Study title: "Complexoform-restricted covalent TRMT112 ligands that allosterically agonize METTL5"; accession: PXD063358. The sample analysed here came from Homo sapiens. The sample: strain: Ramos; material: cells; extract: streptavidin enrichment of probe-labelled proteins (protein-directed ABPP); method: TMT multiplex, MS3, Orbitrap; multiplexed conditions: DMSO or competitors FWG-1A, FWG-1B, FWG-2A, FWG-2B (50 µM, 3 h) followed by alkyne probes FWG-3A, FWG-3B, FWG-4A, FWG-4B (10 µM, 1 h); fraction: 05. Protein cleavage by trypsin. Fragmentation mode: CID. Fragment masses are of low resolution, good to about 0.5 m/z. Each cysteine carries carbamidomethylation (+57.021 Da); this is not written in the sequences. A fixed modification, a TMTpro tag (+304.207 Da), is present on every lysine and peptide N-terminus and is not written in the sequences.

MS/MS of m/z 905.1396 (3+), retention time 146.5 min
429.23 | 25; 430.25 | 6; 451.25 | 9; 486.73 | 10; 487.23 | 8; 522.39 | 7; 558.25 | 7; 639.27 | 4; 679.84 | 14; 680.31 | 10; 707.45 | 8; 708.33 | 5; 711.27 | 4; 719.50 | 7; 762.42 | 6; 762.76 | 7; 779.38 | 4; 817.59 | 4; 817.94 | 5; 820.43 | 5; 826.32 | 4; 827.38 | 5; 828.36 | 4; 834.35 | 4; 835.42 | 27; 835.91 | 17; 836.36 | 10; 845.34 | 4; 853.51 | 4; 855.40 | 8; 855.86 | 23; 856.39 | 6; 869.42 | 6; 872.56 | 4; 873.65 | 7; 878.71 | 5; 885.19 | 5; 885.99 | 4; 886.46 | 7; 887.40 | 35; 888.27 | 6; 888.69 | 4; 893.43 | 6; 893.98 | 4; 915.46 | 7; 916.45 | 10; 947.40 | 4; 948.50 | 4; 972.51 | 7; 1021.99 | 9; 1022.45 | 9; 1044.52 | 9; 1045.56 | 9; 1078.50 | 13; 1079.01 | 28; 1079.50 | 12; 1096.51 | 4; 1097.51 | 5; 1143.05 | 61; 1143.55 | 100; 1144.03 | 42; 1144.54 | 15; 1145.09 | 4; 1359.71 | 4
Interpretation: RPGEEVPCEPTLEPFLEPSLL, 99%
Mods: only the fixed ones
Elemental formula: C116[13C]7H194N26[15N]2O38S
Calculated monoisotopic mass: 2712.4005 Da
Matched intensity: 36%
Backbone bonds with an ion: 9 of 20
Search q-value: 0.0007
Protein match: Carbohydrate deacetylase (YDJC, A8MPS7)
Protein positions: 303-323
Residues the ladder does not order: R1-E5, P7-E9, P10-L12, P18-L21
Matched peaks:
429.23,y4
430.25,y4 iso1
486.73,b6++
679.84,b9++
835.42,b12++
855.40,b5-H2O
873.65,b5
915.46,y8
948.50,b14++
972.51,b6
1021.99,b15++
1044.52,y9
1079.01,b16++
1143.55,b17++